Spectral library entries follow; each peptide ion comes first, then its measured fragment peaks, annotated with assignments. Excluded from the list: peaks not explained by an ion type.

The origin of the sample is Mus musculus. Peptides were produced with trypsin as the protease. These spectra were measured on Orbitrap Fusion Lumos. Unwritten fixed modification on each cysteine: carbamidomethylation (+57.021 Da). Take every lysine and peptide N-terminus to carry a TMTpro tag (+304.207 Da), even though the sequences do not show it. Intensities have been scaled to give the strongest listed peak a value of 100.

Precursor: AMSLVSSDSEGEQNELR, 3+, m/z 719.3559
> 101.071 : 10 (immonium Q)
> 102.055 : 9 (immonium E)
> 175.073 : 8 (internal SS)
> 175.120 : 39 (y1)
> 288.206 : 15 (y2)
> 305.215 : 24 (whole tag)
> 376.252 : 16 (b1)
> 507.296 : 19 (b2)
> 576.319 : 48 (b3-H2O)
> 594.325 : 100 (b3)
> 659.350 : 12 (y5)
> 679.419 : 27 (a4)
> 689.405 : 15 (b4-H2O)
> 707.409 : 89 (b4)
> 788.392 : 13 (y6)
> 806.481 : 24 (b5)
> 845.414 : 54 (y7)
> 974.455 : 16 (y8)
> 1061.500 : 20 (y9)
> 1350.593 : 13 (y12)
ID confidence: 99%

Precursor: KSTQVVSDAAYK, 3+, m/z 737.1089
> 305.216 : 33 (whole tag)
> 369.263 : 12 (b1²⁺)
> 412.783 : 12 (b2²⁺)
> 451.323 : 76 (y1)
> 463.304 : 27 (b3²⁺)
> 527.334 : 100 (b4²⁺)
> 576.867 : 61 (b5²⁺)
> 614.385 : 54 (y2)
> 626.402 : 34 (b6²⁺)
> 685.425 : 40 (y3)
> 727.433 : 43 (b8²⁺)
> 727.934 : 45 (b8²⁺+i)
> 756.460 : 42 (y4)
> 762.953 : 19 (b9²⁺)
> 798.473 : 14 (b10²⁺)
> 958.518 : 43 (y6)
> 1057.602 : 13 (y7)
> 1152.743 : 10 (b5)
ID confidence: 99%

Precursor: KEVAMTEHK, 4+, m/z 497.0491
> 102.056 : 11 (immonium E)
> 104.053 : 9 (immonium M)
> 110.072 : 100 (immonium H)
> 294.695 : 19 (y2²⁺)
> 305.215 : 26 (whole tag)
> 350.211 : 8 (y3-H2O²⁺)
> 369.261 : 6 (b1²⁺)
> 433.786 : 30 (b2²⁺)
> 451.322 : 90 (y1)
> 483.322 : 19 (b3²⁺)
> 518.838 : 37 (b4²⁺)
> 584.361 : 9 (b5²⁺)
> 588.383 : 15 (y2)
> 634.876 : 7 (b6²⁺)
> 690.889 : 6 (b7-NH3²⁺)
> 717.420 : 6 (y3)
ID confidence: 99%